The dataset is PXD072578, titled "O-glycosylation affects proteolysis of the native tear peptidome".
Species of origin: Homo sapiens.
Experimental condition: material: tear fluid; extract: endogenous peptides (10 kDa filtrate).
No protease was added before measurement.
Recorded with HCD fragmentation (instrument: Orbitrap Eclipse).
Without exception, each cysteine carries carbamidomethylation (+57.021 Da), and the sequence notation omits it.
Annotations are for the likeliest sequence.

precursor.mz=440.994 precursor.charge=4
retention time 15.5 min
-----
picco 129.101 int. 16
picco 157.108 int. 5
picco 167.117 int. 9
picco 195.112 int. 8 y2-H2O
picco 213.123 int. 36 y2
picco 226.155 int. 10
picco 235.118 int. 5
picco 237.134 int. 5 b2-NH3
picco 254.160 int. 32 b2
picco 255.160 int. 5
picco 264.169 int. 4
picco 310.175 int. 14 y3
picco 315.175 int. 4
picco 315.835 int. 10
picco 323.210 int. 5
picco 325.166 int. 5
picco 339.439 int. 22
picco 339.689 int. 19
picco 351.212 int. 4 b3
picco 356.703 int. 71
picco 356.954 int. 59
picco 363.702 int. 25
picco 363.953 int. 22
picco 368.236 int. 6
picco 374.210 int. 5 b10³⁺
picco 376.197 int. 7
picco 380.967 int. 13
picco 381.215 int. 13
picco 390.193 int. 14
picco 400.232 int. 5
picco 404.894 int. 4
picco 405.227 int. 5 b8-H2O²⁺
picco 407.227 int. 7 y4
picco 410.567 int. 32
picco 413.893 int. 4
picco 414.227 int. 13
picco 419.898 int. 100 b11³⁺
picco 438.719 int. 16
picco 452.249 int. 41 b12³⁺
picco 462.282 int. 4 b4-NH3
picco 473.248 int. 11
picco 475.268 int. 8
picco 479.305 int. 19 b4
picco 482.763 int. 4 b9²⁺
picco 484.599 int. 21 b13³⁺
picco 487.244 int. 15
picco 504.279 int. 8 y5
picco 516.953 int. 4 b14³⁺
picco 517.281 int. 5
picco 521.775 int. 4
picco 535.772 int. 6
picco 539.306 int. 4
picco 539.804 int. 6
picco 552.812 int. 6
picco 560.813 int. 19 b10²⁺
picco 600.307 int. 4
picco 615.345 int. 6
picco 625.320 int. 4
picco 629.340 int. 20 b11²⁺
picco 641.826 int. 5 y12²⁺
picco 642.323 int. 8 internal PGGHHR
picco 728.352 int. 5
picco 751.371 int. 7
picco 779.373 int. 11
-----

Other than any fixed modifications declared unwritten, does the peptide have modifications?
No, none to report.

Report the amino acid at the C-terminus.
Proline (P)

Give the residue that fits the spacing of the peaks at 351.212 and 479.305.
The distance between the peaks is 128.093, which fits the residue mass of lysine (K), 128.095.

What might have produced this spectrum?
RPPKPGGHHRHPPPPP (confidence 0.99)